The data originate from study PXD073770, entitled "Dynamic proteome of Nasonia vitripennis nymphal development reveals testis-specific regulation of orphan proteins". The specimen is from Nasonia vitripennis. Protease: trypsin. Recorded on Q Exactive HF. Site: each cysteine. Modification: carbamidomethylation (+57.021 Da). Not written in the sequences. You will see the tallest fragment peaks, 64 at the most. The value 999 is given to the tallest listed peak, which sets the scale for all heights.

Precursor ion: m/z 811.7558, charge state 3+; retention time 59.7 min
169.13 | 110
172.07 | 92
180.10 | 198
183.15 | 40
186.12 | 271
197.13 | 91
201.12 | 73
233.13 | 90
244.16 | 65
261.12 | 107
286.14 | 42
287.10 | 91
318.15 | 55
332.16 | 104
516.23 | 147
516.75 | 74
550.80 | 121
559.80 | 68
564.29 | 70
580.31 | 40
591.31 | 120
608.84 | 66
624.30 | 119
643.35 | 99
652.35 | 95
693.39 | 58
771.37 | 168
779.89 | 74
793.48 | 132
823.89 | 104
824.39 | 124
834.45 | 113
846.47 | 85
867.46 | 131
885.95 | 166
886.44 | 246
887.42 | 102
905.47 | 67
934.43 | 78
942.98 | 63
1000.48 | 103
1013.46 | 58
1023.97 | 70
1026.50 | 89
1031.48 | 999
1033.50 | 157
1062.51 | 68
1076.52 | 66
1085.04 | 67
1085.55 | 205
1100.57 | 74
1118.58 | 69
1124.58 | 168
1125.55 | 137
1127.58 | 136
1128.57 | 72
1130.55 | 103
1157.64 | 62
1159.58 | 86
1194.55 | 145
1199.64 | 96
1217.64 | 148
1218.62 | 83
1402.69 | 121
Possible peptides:
  GKPVSLQHALGQSVPYFGEYQK [90%]
Modified residues: none
Elemental formula: C112H169N29O32
Theoretical neutral mass: 2432.2488 Da
Error: -1.3 ppm
Source protein: Dihydropyrimidine dehydrogenase [NADP(+)] (100121034, A0A7M7G545)
Protein's organism: Nasonia vitripennis
Explained peaks: 186.12 = b2, 608.84 = b12 2+, 624.30 = y5, 643.35 = b13-H2O 2+, 652.35 = b13 2+, 693.39 = b7-NH3, 771.37 = y6, 905.47 = b17 2+, 934.43 = y7, 1013.46 = y8-H2O, 1026.50 = y18 2+, 1031.48 = y8, 1124.58 = y20 2+, 1130.55 = y9, 1199.64 = b12-NH3, 1402.69 = y12